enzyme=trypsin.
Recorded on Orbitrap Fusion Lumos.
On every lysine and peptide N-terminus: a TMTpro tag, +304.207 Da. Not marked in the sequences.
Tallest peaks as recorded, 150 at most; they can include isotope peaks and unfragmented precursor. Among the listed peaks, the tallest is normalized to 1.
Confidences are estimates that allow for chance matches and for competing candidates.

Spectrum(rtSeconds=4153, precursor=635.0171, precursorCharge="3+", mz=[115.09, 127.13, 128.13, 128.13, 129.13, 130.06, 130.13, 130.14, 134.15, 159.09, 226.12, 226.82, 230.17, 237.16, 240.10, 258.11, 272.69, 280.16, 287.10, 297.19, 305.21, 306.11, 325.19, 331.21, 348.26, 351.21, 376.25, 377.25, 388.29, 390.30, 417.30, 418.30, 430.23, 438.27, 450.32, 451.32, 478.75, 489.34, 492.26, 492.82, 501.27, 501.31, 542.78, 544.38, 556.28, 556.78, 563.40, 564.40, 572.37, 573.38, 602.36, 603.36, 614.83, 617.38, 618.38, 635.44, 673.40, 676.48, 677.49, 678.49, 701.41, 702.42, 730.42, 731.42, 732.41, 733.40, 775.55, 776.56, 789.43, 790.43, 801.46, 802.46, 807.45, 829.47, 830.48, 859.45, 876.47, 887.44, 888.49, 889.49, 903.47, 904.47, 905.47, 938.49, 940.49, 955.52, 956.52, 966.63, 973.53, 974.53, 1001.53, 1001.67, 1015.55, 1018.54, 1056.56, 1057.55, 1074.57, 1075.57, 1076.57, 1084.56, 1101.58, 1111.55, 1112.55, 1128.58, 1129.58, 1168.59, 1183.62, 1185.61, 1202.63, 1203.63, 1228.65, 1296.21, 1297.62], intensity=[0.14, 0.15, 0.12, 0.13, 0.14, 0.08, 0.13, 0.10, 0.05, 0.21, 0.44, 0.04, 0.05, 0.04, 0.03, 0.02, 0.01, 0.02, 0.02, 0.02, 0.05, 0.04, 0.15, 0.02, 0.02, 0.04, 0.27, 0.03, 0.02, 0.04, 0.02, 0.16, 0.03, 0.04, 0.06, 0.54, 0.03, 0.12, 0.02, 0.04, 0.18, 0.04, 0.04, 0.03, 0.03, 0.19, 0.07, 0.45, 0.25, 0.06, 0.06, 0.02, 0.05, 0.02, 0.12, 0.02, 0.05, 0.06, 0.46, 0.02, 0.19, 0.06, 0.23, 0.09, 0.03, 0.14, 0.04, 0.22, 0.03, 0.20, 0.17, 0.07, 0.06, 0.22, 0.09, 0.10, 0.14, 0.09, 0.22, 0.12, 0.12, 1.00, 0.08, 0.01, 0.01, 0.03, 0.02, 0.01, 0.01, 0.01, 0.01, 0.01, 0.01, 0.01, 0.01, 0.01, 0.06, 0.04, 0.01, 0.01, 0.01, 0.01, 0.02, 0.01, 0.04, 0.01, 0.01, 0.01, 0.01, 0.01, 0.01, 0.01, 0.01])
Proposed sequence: APVEQWSAGATGLGVR
Match confidence: very high, 99%
Mods: only the fixed ones | Chemical formula: C78[13C]7H136N22[15N]2O25 | Monoisotopic mass: 1902.0284 Da | Error: +0.6 ppm | Share of listed intensity explained: 36% | Cleavages seen: 11 of 15 | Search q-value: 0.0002
Fragment ions: 127.13 = reporter; 128.13 = reporter; 128.13 = reporter; 129.13 = reporter; 130.13 = reporter; 130.14 = reporter; 134.15 = reporter; 159.09 = immonium W; 305.21 = cleaved tag; 331.21 = y(3); 348.26 = a(1); 376.25 = b(1); 377.25 = b(1) isotope; 501.31 = y(5); 544.38 = a(3); 572.37 = b(3); 573.38 = b(3) isotope; 602.36 = y(6); 603.36 = y(6) isotope; 673.40 = y(7); 701.41 = b(4); 702.42 = b(4) isotope; 730.42 = y(8); 731.42 = y(8) isotope; 801.46 = y(9); 802.46 = y(9) isotope; 829.47 = b(5); 830.48 = b(5) isotope; 888.49 = y(10); 889.49 = y(10) isotope; 1015.55 = b(6); 1056.56 = y(11)-H2O; 1057.55 = y(11)-H2O isotope; 1074.57 = y(11); 1075.57 = y(11) isotope; 1076.57 = y(11) 2nd isotope; 1185.61 = y(12)-NH3; 1202.63 = y(12); 1203.63 = y(12) isotope
Apparently also in the isolation window: IAEDGNPQVLIK, 3+, precursor 635.71. Ions: 451.32 = y(1); 489.34 = b(2); 564.40 = y(2); 618.38 = b(3); 677.49 = y(3); 733.40 = b(4); 776.56 = y(4); 790.43 = b(5); 904.47 = b(6); 1001.67 = y(6); 1129.58 = b(8); 1228.65 = b(9)